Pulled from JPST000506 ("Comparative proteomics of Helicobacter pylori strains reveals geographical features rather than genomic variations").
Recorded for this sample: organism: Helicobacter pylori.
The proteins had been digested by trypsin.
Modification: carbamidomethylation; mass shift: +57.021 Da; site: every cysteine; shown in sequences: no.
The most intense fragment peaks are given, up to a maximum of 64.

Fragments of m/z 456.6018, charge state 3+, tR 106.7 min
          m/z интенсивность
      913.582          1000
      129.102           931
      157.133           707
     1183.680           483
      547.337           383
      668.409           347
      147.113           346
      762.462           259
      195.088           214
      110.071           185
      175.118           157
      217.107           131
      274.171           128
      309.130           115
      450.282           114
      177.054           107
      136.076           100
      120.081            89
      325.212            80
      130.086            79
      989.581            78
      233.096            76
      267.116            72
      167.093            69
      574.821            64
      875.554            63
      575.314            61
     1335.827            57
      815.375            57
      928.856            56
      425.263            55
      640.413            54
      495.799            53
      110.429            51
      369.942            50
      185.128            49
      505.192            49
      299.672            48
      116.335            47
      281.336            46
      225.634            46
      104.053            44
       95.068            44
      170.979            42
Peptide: AIGHNISKPFKR, probability 0.99
Modified residues: none
Formula: C62H102N20O15
Calculated monoisotopic mass: 1366.7834 Da
Precursor error: +0.2 ppm
Share of listed intensity explained: 39%
Taxon: Helicobacter pylori
Neutral mass: 1366.784 Da
Order not fixed by the main ion series: A1-I2, G3-H4, S7-K8, F10-K11
Interpreted peaks:
175.118	y1 +R
450.282	y3 +FK
547.337	y4 +P
274.171	y4^2
762.462	y6 +SK
875.554	y7 +I
989.581	y8 +N
1183.680	y10 +GH
185.128	b2 +AI
157.133	a2
309.130	internal GHN
110.071	H immonium
120.081	F immonium